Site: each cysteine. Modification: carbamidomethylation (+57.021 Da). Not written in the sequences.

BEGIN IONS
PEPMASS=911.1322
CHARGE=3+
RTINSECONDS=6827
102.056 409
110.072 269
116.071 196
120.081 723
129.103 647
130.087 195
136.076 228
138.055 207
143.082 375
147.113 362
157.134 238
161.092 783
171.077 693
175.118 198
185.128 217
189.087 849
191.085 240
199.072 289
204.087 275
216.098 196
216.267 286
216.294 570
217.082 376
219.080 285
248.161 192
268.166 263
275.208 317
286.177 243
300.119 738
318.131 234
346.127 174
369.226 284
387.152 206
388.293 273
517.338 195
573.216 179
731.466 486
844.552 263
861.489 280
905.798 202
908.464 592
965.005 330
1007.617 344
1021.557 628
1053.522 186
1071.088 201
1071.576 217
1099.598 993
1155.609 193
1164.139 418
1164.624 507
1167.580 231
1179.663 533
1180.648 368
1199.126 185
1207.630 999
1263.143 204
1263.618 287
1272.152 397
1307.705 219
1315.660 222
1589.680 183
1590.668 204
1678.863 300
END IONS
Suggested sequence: TSESEGVILHGEGQQGDYITLELKK (99%)
Calculated monoisotopic mass: 2730.3712 Da; Intensity explained: 65%; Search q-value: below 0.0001; Source protein: Contactin-associated protein-like 2 (CNTNAP2, Q9UHC6); Neutral mass: 2730.375 Da; Order not shown by the fragments: S4-E5, G11-Q14, G16-D17, T20-L21
Peaks accounted for:
m/z 147.113: y1
m/z 275.208: y2
m/z 388.293: y3
m/z 517.338: y4
m/z 731.466: y6
m/z 844.552: y7
m/z 1007.617: y8
m/z 1179.663: y10
m/z 1307.705: y11
m/z 1678.863: y15
m/z 908.464: y16++
m/z 965.005: y17++
m/z 1021.557: y18++
m/z 1071.088: y19++
m/z 1099.598: y20++
m/z 1207.630: y22++
m/z 1272.152: y23++
m/z 1315.660: y24++
m/z 189.087: b2
m/z 318.131: b3
m/z 1053.522: b10
m/z 129.103: y1-H2O
m/z 130.087: y1-NH3
m/z 1155.609: y21-NH3++
m/z 1199.126: y22-NH3++
m/z 1263.143: y23-H2O++
m/z 171.077: b2-H2O
m/z 300.119: b3-H2O
m/z 387.152: b4-H2O
m/z 573.216: b6-H2O
m/z 161.092: a2
m/z 199.072: int SE-H2O
m/z 217.082: int SE
m/z 346.127: int ESE
m/z 102.056: immonium E
m/z 110.072: immonium H
m/z 136.076: immonium Y

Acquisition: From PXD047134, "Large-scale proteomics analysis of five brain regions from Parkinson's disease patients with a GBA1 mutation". The sample material stems from Homo sapiens. Tissue lysed in 5% SDS, S-Trap digestion with trypsin, nanoUPLC C18 (T3 HSS) 150 min gradient, Q Exactive HFX, data-dependent acquisition Top20. The sample: material: brain tissue; clinical group: idiopathic Parkinson's disease. For digestion, trypsin was used. MS/MS fragmentation: HCD.